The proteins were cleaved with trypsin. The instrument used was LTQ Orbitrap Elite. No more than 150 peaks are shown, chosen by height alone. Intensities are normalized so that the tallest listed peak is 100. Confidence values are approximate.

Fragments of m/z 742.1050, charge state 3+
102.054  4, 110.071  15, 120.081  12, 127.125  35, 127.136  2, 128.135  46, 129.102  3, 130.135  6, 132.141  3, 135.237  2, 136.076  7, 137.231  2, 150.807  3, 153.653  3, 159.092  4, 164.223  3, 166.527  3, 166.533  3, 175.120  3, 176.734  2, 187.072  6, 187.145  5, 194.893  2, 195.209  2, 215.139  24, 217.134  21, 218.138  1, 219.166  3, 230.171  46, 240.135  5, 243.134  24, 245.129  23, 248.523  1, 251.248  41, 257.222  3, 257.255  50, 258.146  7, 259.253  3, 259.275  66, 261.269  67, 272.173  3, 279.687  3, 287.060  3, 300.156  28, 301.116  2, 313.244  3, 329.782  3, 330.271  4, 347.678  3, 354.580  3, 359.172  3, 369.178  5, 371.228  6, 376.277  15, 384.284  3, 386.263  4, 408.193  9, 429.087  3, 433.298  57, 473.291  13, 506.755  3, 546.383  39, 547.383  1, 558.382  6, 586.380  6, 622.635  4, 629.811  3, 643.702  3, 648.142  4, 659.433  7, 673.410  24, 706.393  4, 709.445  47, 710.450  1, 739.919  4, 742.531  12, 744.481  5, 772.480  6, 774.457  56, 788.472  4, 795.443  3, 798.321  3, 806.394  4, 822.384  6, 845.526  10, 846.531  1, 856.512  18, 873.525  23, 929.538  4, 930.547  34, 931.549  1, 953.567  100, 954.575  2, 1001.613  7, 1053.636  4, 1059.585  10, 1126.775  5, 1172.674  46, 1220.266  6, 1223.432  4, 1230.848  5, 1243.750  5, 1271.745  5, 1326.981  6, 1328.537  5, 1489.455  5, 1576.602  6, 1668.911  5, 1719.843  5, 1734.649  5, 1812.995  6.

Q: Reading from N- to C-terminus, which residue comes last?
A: Lysine, written K.

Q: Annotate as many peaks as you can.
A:
376.277  y_1
433.298  y_2
546.383  y_3
709.445  y_4
856.512  y_5
953.567  y_6
243.134  b_2
300.156  b_3
1172.674  b_9
1271.745  b_10
215.139  a_2
1243.750  a_10
240.135  GVT-H2O internal
258.146  GVT internal
408.193  PFY internal
558.382  SLK(tmt) internal
586.380  LK(tmt)D internal
659.433  TSLK(tmt) internal
673.410  SLK(tmt)D internal
102.054  E immonium
120.081  F immonium
136.076  Y immonium
230.171  whole tag
127.125  reporter ion
127.136  reporter ion
128.135  reporter ion
130.135  reporter ion
547.383  y_3 M+1
710.450  y_4 M+1
954.575  y_6 M+1

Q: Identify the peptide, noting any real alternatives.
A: IEGVTSLK(tmt)DVPFYLGK(tmt), near certain, 99%

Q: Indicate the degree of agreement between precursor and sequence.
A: The calculated m/z comes out at 742.1046, for an error of +0.5 ppm.

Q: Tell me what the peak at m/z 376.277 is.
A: m/z 376.277 is labelled y_1, which refers to the last residue (K), charge 1+.